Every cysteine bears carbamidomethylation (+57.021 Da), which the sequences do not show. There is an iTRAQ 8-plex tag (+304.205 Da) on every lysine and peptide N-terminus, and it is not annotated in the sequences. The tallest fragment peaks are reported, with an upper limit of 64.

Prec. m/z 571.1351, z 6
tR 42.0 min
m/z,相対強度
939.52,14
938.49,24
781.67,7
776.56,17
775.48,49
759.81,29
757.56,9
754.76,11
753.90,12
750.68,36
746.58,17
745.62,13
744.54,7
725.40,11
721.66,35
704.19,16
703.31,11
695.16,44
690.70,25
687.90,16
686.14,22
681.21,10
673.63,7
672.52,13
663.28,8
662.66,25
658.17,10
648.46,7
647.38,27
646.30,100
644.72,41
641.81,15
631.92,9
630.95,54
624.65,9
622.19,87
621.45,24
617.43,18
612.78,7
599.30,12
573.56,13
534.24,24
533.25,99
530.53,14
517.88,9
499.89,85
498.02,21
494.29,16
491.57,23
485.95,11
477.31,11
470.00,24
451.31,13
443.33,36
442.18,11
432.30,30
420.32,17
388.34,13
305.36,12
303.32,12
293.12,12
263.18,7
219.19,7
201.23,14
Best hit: HQEGEIFDTEKEKYEITEQR [99%]
Elemental formula: C129[13C]21H237N38[15N]3O49 | Theoretical neutral mass: 3420.7929 Da | Precursor error: -7.6 ppm | Backbone bonds with an ion: 14 of 19 | Observed mass: 3420.767 Da | Order taken from the database: Q2-E5, T9-E10, Q19-R20
Peaks accounted for:
303.32	y2
388.34	y6++
432.30	y3
442.18	b1
443.33	b5++
470.00	y7++
499.89	b6++
533.25	y4
534.24	y4 isotope
573.56	b7++
630.95	b8++
644.72	y10+++
646.30	y5
647.38	y5 isotope
686.14	y8++
721.66	y12+++
750.68	y9++
775.48	y6
776.56	y6 isotope
938.49	y7
939.52	y7 isotope

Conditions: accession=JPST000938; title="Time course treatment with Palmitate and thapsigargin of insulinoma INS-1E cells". Origin (species): Rattus rattus. Recorded for this sample: material: INS-1E insulinoma cells; strain: INS-1E. The protease here was trypsin. Acquisition details: instrument LTQ Orbitrap Velos, fragmentation CID. Fragment tolerance: 0.5 m/z.